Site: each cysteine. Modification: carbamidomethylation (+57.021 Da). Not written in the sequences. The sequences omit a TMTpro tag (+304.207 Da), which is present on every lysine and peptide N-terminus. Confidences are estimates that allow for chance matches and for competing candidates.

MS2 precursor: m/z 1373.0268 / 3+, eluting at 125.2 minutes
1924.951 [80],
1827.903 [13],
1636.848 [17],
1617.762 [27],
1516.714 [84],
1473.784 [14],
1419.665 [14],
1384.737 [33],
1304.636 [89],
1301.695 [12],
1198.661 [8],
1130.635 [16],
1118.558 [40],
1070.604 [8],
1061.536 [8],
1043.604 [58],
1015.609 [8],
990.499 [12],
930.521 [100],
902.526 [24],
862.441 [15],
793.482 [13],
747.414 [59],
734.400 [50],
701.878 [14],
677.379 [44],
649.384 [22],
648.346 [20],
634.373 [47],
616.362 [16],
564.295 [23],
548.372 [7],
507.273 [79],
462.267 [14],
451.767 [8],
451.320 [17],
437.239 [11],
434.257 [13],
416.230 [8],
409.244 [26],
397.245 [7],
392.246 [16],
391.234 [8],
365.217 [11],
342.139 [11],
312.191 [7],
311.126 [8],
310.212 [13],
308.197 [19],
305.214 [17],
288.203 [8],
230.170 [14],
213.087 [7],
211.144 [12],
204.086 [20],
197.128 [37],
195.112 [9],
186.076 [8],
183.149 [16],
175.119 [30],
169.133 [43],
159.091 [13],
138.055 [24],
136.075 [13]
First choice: SN[+0.9840]GLGPVLSGNTAYPVISCPPITPDWGAQDVWSSLR - almost certain, 99%
Formula: C178[13C]7H283N45[15N]2O57S | Calculated monoisotopic mass: 4116.0587 Da | Explained intensity: 82% | Cleavages seen: 26 of 35 | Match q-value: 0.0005 | Measured neutral mass: 4116.059 Da | Residues the ladder does not order: P6-V7, G10-N11, T12-A13, P15-C19, P21-I22
What each peak is: 136.075 = Y immonium; 159.091 = W immonium; 169.133 = int. PV-CO; 175.119 = y1; 183.149 = int. PI-CO; 195.112 = int. PP; 197.128 = int. PV; 211.144 = int. PI; 213.087 = int. PD; 288.203 = y2; 305.214 = cleaved tag; 308.197 = int. PPI; 310.212 = int. PVL; 312.191 = int. PIT; 392.246 = b1; 397.245 = int. PVLS; 409.244 = int. PPIT; 462.267 = y4; 507.273 = b2; 564.295 = b3; 648.346 = y5; 649.384 = a4; 677.379 = b4; 734.400 = b5; 747.414 = y6; 862.441 = y7; 902.526 = a7; 930.521 = b7; 990.499 = y8; 1015.609 = a8; 1043.604 = b8; 1061.536 = y9; 1118.558 = y10; 1130.635 = b9; 1301.695 = b11; 1304.636 = y11; 1384.737 = b12-H2O; 1419.665 = y12; 1473.784 = b13; 1516.714 = y13; 1617.762 = y14; 1636.848 = b14; 1827.903 = y16; 1924.951 = y17

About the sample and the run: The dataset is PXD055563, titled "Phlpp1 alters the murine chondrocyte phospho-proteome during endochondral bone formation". Organism(s): Mus musculus. The sample: material: chondrocytes; extract: total protein (unenriched); fraction: 08. Digestion of the proteins employed trypsin. Source instrument: Orbitrap Fusion Lumos.